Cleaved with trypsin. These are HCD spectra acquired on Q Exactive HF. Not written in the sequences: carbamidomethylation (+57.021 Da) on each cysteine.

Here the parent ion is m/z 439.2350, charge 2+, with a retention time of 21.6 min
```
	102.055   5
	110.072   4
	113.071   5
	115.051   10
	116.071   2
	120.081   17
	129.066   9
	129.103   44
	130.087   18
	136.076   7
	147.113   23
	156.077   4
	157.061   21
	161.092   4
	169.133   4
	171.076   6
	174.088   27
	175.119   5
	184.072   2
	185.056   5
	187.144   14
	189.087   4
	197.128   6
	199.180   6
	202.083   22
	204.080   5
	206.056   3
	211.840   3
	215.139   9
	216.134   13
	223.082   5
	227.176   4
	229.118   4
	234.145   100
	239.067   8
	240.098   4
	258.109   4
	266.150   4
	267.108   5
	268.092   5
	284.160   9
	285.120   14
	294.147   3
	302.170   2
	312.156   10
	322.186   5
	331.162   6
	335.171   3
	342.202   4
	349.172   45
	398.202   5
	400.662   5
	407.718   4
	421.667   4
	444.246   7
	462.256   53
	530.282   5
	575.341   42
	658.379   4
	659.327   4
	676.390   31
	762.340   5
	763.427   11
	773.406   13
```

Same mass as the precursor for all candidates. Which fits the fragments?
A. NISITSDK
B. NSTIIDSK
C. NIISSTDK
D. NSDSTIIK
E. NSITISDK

B

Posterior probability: 99%
Fragment matches: 129.103 -> y1-H2O+; 130.087 -> y1-NH3+; 147.113 -> y1+; 161.092 -> int(ST-CO); 171.076 -> int(ST-H2O); 174.088 -> a2+; 184.072 -> b2-H2O+; 185.056 -> b2-NH3+; 187.144 -> int(TI-CO); 189.087 -> int(ST); 197.128 -> int(TI-H2O); 199.180 -> int(II-CO); 202.083 -> b2+; 215.139 -> int(TI); 216.134 -> y2-H2O+; 227.176 -> int(II); 229.118 -> int(ID); 234.145 -> y2+; 284.160 -> int(STI-H2O); 285.120 -> b3-H2O+; 302.170 -> int(STI); 331.162 -> y3-H2O+; 342.202 -> int(IID); 349.172 -> y3+; 398.202 -> b4-H2O+; 444.246 -> y4-H2O+; 462.256 -> y4+; 575.341 -> y5+; 658.379 -> y6-H2O+; 676.390 -> y6+; 763.427 -> y7+